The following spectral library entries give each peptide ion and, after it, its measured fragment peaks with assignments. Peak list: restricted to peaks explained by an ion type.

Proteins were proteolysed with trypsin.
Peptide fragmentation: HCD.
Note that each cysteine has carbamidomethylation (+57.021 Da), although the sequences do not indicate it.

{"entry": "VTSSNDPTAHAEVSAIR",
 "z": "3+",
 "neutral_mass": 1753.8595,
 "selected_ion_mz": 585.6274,
 "mz_array": [147.076,157.061,158.092,161.092,171.076,173.129,175.072,175.119,183.113,189.087,201.123,202.081,209.102,230.077,270.145,317.111,359.243,404.142,407.204,441.741,446.271,477.263,527.789,545.339,567.312,567.811,576.312,633.828,634.329,674.385,690.843,725.852,734.364,734.866,745.420,769.377,777.878,778.379,828.408,828.907,882.481,953.521,1054.569,1151.618],
 "intensity_array": [24,21,22,50,31,525,43,143,121,22,274,36,34,45,54,47,38,135,38,185,101,42,58,257,34,44,999,106,129,305,57,57,195,218,637,128,478,531,113,186,587,173,174,384],
 "ion": ["int SS-CO","int SS-H2O","y_1-NH3","int TS-CO","int TS-H2O","a_2","int SS","y_1","b_2-H2O","int TS","b_2","int SN","int AH","int ND","b_3-H2O","int SND","y_3","int SSND","int PTAH","y_8 2+","y_4","y_9 2+","y_10 2+","y_5","y_11-H2O 2+","y_11-H2O 2+ M+1","y_11 2+","y_12 2+","y_12 2+ M+1","y_6","y_13 2+","y_14-NH3 2+","y_14 2+","y_14 2+ M+1","y_7","y_15-NH3 2+","y_15 2+","y_15 2+ M+1","y_16 2+","y_16 2+ M+1","y_8","y_9","y_10","y_11"]}
Probability correct: 0.99

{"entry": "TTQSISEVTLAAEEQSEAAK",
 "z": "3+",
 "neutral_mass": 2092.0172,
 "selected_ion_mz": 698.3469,
 "mz_array": [143.081,147.112,157.133,173.092,175.107,185.092,185.128,187.144,198.087,199.072,201.087,201.123,203.103,215.139,216.097,217.082,218.150,230.113,240.097,258.108,288.119,289.187,313.150,345.141,359.156,400.182,401.169,417.198,418.231,505.262,513.266,531.279,600.303,615.307,616.295,633.320,729.341,744.355,745.333,747.350,762.362,828.408,846.425,873.395,891.403,929.459,944.442,947.465,962.443,1015.475,1033.481,1042.551,1146.561,1247.613],
 "intensity_array": [42,160,40,60,160,104,43,157,39,57,129,107,212,149,105,145,145,48,44,43,57,219,47,44,38,220,38,122,128,346,242,126,46,44,152,309,188,114,36,174,595,113,52,144,651,386,101,177,999,112,760,53,178,153],
 "ion": ["int AA","y_1","int LA-CO","int AE-CO","a_2","b_2-H2O","int LA","int TL-CO","int QS-H2O","int SE-H2O","int AE","y_2-NH3","b_2","int TL","int QS","int SE","y_2","int TQ","int EQ-H2O","int EQ","int SEA","y_3","b_3-H2O","int EQS","int SEAA","b_4-H2O","b_4-NH3","int SISE","y_4","y_5","b_5-H2O","b_5","b_6-H2O","y_6-H2O","y_6-NH3","y_6","b_7-H2O","y_7-H2O","y_7-NH3","b_7","y_7","b_8-H2O","b_8","y_8-H2O","y_8","b_9-H2O","y_9-H2O","b_9","y_9","y_10-H2O","y_10","b_10-H2O","y_11","y_12"]}
Probability correct: 0.99

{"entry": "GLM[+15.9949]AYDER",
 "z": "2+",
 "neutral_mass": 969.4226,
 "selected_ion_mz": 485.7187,
 "mz_array": [143.118,158.092,171.113,175.119,254.149,286.150,287.135,304.161,318.146,368.665,400.667,401.173,402.165,419.189,453.716,582.250,653.288,736.326,800.322],
 "intensity_array": [551,35,274,336,40,25,26,999,91,177,23,26,24,174,28,278,743,486,235],
 "ion": ["a_2","y_1-NH3","b_2","y_1","b_3-CH4SO","y_2-H2O","y_2-NH3","y_2","b_3","y_6-CH4SO 2+","y_6 2+","y_3-H2O","y_3-NH3","y_3","parent-CH4SO 2+","y_4","y_5","y_6-CH4SO","y_6"]}
Probability correct: 0.99

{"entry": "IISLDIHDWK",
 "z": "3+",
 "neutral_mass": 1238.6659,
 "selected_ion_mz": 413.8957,
 "mz_array": [147.112,159.091,173.129,183.113,199.180,201.123,223.154,227.175,229.118,251.151,253.093,293.144,296.197,315.182,316.148,333.192,349.685,366.177,407.198,429.234,439.174,448.218,463.743,481.204,507.256,563.800,564.299,585.277,698.362,813.388,926.474,1013.506],
 "intensity_array": [116,66,999,19,651,354,28,112,36,62,325,49,19,17,229,463,38,261,72,36,59,191,24,340,155,18,24,257,202,532,101,205],
 "ion": ["y_1","immonium W","int IS-CO","int IS-H2O","a_2","int IS","int IH-CO","b_2","int LD","int IH","int HD","y_4 2+","b_3-H2O","y_2-H2O","int SLD","y_2","y_5 2+","int DIH","y_6 2+","int ISLD","int HDW","y_3","y_7 2+","int DIHD","y_8 2+","y_9 2+","y_9 2+ M+1","y_4","y_5","y_6","y_7","y_8"]}
Probability correct: 0.99